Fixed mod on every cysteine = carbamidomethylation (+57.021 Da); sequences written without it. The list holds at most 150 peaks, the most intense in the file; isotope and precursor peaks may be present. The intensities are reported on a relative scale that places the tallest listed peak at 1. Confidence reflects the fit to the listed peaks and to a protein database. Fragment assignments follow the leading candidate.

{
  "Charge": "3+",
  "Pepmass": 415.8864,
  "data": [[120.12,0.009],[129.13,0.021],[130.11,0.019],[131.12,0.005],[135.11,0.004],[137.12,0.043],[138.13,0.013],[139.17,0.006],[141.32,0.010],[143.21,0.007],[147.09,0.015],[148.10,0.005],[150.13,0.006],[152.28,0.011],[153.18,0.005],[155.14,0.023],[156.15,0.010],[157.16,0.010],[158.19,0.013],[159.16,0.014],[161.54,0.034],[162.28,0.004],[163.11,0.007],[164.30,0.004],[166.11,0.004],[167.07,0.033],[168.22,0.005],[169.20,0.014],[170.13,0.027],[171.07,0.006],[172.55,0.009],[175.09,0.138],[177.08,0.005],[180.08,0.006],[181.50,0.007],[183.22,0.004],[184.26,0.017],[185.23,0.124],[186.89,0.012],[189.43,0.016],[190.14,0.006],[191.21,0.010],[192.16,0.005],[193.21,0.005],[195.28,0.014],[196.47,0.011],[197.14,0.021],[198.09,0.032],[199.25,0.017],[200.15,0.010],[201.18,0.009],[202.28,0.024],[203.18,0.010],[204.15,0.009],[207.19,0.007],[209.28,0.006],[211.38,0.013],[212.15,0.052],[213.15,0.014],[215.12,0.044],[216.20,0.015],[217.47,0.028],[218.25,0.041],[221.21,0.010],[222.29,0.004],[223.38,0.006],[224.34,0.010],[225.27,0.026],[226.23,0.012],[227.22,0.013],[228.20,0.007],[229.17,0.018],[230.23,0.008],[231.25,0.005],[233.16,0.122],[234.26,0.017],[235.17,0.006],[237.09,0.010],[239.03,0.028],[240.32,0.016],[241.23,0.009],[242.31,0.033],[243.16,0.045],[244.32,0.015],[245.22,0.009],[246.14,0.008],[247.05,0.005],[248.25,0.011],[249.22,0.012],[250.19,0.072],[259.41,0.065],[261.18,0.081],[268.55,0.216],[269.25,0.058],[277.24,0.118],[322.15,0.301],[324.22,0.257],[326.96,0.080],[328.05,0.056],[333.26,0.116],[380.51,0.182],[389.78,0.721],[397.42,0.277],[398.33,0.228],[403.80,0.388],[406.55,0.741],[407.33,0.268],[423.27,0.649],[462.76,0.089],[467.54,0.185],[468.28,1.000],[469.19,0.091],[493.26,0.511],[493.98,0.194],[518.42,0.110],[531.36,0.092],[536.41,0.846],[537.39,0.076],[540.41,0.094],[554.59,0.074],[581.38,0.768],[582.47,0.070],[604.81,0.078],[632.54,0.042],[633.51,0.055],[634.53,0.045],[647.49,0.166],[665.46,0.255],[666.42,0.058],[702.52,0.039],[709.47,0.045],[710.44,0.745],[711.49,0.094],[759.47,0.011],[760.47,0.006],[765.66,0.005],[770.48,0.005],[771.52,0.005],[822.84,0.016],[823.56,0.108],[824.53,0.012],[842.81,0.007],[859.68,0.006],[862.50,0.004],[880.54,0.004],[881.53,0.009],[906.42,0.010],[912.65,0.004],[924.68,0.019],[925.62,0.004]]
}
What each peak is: 185.23 (y1), 322.15 (y2), 324.22 (y5-H2O²⁺), 333.26 (y5²⁺), 389.78 (y6²⁺), 423.27 (y3), 462.76 (b8²⁺), 468.28 (b4), 469.19 (b4+i), 518.42 (y4-H2O), 531.36 (b9²⁺ or y9-H2O²⁺), 536.41 (y4), 537.39 (y4+i), 540.41 (y9²⁺), 581.38 (b5), 582.47 (b5+i), 665.46 (y5), 666.42 (y5+i), 710.44 (b6), 711.49 (b6+i), 823.56 (b7), 824.53 (b7+i)
Best hit: R(+10)GEDIELTHR(+10)
Estimated confidence: 99%
Elemental formula: C38[13C]12H84N10[15N]8O18
Theoretical neutral mass: 1244.6376 Da
Error: -0.2 ppm
Matched intensity: 53%
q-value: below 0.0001
Protein: Transcriptional regulatory protein WalR (walR, A6QD57)

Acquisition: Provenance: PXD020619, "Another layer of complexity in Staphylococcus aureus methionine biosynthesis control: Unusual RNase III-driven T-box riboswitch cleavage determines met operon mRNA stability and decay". Biological source: Staphylococcus aureus subsp. aureus str. Newman. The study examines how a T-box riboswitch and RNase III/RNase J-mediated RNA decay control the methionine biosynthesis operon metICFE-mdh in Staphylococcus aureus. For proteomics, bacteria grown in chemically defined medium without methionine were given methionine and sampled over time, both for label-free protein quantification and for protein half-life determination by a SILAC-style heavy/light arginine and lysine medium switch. The sample: strain: Newman; material: cells; medium: chemically defined medium without methionine; treatment: methionine addition after methionine deprivation; dose: 10 mM methionine. Peptides were produced with trypsin as the protease. Fragment tolerance: 0.5 m/z.